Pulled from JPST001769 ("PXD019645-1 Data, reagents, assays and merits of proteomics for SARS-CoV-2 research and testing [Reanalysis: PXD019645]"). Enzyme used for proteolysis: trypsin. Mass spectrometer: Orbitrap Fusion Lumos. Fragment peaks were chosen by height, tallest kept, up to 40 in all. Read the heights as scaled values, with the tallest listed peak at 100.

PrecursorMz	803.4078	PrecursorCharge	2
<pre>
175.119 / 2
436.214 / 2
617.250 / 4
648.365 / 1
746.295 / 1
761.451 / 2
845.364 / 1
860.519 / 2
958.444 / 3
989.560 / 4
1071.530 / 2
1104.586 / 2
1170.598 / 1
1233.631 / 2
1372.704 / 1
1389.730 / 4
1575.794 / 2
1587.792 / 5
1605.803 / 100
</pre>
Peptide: SEREDEVLLVSSSR (0.99)
Modifications: none
Elemental formula: C65H112N20O27
Calculated monoisotopic mass: 1604.8006 Da
Cleavages seen: 10 of 13
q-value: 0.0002
Neutral mass: 1604.801 Da
Ions assigned: 175.119 = y1 | 436.214 = y4 | 617.250 = b5 | 648.365 = y6 | 746.295 = b6 | 761.451 = y7 | 845.364 = b7 | 860.519 = y8 | 958.444 = b8 | 989.560 = y9 | 1071.530 = b9 | 1104.586 = y10 | 1170.598 = b10 | 1233.631 = y11 | 1372.704 = y12-NH3 | 1389.730 = y12 | 1605.803 = prec